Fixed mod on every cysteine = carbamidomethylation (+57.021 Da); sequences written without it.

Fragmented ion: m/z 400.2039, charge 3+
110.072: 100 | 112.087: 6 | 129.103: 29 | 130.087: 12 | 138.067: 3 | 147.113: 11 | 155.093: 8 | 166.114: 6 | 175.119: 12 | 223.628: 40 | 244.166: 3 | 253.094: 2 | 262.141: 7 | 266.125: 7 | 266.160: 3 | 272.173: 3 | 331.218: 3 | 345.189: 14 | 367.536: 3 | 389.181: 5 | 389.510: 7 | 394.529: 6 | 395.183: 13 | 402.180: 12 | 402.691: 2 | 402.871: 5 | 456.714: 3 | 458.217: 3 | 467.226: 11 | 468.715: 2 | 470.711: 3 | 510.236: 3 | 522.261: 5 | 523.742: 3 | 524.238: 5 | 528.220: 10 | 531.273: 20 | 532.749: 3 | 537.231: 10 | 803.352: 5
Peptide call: HKEDKDDRR - 0.99
Mods: none | Chemical formula: C47H79N19O18 | Calculated monoisotopic mass: 1197.5850 Da | Precursor mass error: +4.0 ppm | Share of listed intensity explained: 57% | Source protein: Pre-mRNA-splicing factor 38B (PRPF38B, Q5VTL8) | Residues: 403-411 | Organism: Homo sapiens | Order not fixed by the main ion series: E3-D4, K5-D6
Fragment ions: 110.07 = H immonium; 112.09 = R-NH3 immonium; 166.11 = y2²⁺; 175.12 = y1; 223.63 = y3²⁺; 266.16 = b2; 331.22 = y2; 345.19 = y5²⁺; 394.53 = p-NH3³⁺; 458.22 = y7-H2O²⁺; 467.23 = y7²⁺; 510.24 = b4; 522.26 = y8-H2O²⁺; 531.27 = y8²⁺

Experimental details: The sample derives from Homo sapiens. Sample details: material: cell line; strain: TOV112D. Digested with trypsin. Tandem mass spectra were obtained by HCD.